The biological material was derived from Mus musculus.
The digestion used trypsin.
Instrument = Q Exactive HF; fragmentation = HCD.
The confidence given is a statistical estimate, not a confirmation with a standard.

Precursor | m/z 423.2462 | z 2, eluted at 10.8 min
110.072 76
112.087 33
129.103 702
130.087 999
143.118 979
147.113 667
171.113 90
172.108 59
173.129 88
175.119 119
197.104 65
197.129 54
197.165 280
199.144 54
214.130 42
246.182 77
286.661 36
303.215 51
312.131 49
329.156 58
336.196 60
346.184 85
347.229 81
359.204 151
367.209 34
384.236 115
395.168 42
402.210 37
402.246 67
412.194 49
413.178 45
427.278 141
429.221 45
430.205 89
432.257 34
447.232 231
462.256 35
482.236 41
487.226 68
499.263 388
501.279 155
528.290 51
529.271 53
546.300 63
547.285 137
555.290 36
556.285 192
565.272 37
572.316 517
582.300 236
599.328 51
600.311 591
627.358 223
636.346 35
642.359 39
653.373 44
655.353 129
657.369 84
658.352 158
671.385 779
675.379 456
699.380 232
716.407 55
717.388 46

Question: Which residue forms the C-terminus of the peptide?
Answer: The residue is lysine (K).

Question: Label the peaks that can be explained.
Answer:
y1 147.113
y2 246.182
y3 347.229
y4 462.256
y6 675.379
b2 171.113
b4 384.236
b5 499.263
b6 600.311
b7 699.380
y1-H2O 129.103
y1-NH3 130.087
y6-H2O 657.369
y6-NH3 658.352
b4-NH3 367.209
b5-NH3 482.236
b6-H2O 582.300
a2 143.118
a6 572.316
a7 671.385
internal GR 214.130
internal GRD 329.156
internal GRDT 430.205
Imm-R-NH3 112.087

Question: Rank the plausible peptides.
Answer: {"GIGRDTVK": 0.99}